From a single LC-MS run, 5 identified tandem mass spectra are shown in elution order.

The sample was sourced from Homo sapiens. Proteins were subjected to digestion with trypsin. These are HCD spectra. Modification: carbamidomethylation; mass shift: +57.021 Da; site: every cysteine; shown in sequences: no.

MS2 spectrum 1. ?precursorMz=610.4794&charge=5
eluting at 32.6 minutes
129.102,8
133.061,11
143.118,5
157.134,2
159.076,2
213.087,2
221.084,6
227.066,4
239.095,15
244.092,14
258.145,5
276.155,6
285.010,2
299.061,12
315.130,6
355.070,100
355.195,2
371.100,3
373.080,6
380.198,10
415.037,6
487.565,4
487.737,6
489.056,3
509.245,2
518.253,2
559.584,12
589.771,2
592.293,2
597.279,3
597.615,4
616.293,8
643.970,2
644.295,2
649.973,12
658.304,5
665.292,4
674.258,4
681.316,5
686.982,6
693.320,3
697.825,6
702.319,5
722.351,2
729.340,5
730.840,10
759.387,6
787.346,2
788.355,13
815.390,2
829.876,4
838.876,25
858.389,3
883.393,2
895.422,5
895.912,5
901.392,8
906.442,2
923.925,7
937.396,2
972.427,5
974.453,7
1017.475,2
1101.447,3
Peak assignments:
y14++	838.876
b2	244.092
y13++	788.355
y14+++	559.584
y17+++	649.973
y6++	380.198
y12++	730.840
y16+++	616.293
b8	901.392
y1-H2O	129.102
y17++	974.453
y16++	923.925
y6	759.387
y2	276.155
b3	315.130
y15++	895.422
b9	972.427
y11++	702.319
y2-H2O	258.145
y14-H2O++	829.876
b2-NH3	227.066
y12+++	487.565
y15+++ M+1	597.615
y11-H2O++	693.320
y15+++	597.279
y8	1017.475
internal TG	159.076
y8++	509.245
b8-H2O	883.393
internal EPK	355.195
Leading candidate: DQALKDDDAETGLTDGEEKEEPKEEEK [99%]

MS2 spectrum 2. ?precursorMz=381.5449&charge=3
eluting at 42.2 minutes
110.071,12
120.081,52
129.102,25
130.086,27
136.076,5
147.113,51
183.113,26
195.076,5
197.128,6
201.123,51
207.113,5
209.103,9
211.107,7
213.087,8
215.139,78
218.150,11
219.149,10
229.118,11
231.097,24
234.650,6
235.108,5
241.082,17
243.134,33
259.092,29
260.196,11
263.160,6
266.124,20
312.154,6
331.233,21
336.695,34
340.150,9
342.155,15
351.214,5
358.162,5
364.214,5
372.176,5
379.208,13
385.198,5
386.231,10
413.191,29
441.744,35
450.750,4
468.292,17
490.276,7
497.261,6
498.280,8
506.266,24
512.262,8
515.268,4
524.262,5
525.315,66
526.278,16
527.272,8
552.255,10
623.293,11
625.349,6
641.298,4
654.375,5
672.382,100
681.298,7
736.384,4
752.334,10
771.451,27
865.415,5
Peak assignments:
y6	672.382
a2	215.139
y5	525.315
immonium F	120.081
y1	147.113
internal EV-CO	201.123
y8-H2O++	441.744
y6++	336.695
b2	243.134
internal Q(deam)E	259.092
internal FGHA	413.191
y1-NH3	130.086
y7	771.451
y1-H2O	129.102
internal Q(deam)E-CO	231.097
y9-H2O++	506.266
y3	331.233
internal GHA	266.124
internal Q(deam)E-H2O	241.082
y4	468.292
internal FGH	342.155
internal GHAI	379.208
immonium H	110.071
internal EV	229.118
y2	260.196
y7++	386.231
internal Q(deam)EV-H2O	340.150
internal HA	209.103
internal EV-H2O	211.107
y5++	263.160
y4++	234.650
b8-H2O	865.415
b3	372.176
internal Q(deam)EV	358.162
y8++	450.750
y9++	515.268
Leading candidate: LQ(deam)EVFGHAIK [99%]

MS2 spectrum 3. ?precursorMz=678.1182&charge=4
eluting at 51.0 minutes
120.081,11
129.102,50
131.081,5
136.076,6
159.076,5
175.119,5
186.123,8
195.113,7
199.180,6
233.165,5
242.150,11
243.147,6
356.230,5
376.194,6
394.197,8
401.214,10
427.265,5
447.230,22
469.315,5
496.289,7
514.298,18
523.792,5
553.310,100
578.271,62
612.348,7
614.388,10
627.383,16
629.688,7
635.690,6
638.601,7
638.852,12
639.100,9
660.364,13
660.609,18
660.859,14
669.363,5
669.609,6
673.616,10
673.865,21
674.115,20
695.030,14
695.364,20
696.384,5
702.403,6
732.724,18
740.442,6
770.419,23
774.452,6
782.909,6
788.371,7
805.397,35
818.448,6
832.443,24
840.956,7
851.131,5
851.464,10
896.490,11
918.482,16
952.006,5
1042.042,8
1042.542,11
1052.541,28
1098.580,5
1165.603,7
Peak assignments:
y15+++	553.310
y5	578.271
y7	805.397
b10	1052.541
b16++	832.443
y20+++	770.419
y4	447.230
precursor-NH3++++	673.865
precursor-NH3++++ M+1	674.115
y18+++ M+1	695.364
b6	514.298
y19+++	732.724
b7	627.383
y8	918.482
y18+++	695.030
y23++++ M+1	638.852
b17++	896.490
y18++ M+1	1042.542
immonium F	120.081
internal LQ	242.150
y23+++ M+1	851.464
precursor-H2O++++	673.616
b5	401.214
y23++++ M+2	639.100
internal GK	186.123
y7-H2O++	394.197
y18++	1042.042
y7-NH3	788.371
y23++++	638.601
b6-H2O	496.289
y3	376.194
b18+++	635.690
b15++	782.909
internal GGK	243.147
b8	774.452
immonium Y	136.076
y9++	523.792
internal VKLQ	469.315
y1	175.119
b2	159.076
internal GGKL	356.230
a2	131.081
y19++	1098.580
y23+++	851.131
Leading candidate: ASGGKLIFYDLRGEGVKLQVMANSR [99%]

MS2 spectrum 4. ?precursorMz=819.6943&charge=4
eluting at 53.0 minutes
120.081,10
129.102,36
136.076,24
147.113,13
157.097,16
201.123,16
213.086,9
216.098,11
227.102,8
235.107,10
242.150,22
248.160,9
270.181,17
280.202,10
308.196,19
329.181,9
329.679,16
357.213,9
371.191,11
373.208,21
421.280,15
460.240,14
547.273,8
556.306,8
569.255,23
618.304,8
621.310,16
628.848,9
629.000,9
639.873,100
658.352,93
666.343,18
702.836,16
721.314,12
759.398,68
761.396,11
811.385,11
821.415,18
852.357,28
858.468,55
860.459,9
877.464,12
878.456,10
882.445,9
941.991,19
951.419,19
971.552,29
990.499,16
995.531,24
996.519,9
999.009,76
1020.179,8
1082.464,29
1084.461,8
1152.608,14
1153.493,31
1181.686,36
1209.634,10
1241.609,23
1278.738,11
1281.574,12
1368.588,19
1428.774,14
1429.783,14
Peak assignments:
y12++	639.873
y6	658.352
b18++	999.009
y7	759.398
y8	858.468
y11	1181.686
y1-H2O	129.102
y9	971.552
b9	995.531
immonium Y	136.076
internal PDLEN	569.255
b2	242.150
b17++	941.991
internal PPL	308.196
b18+++	666.343
b18-NH3++	990.499
y6++	329.679
y2-NH3	201.123
internal PPLL	421.280
b13 M+1	1429.783
b13	1428.774
b21++	1152.608
y1	147.113
b16++	877.464
internal SQ	216.098
y12	1278.738
b3	371.191
immonium F	120.081
internal AY	235.107
internal PD	213.086
b8	882.445
y18-H2O++	996.519
y3-NH3	329.181
Leading candidate: LQEVFGHAIKAAYPDLENPPLLVTPSQQAK selected as M+1 [90%]

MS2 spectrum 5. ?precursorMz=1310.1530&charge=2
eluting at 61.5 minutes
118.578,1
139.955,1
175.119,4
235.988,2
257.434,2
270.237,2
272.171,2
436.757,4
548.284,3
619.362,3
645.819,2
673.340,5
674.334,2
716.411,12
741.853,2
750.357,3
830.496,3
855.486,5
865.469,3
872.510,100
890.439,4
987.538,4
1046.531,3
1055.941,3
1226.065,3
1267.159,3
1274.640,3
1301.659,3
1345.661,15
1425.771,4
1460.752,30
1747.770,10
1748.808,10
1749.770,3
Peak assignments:
y7	872.510
y11	1345.661
y11++	673.340
y7-NH3	855.486
y1	175.119
y8	987.538
b7	890.439
b11	1274.640
y5	619.362
b4	548.284
Leading candidate: LTWFVNEGLVDGWDDPRFPTVR [90%]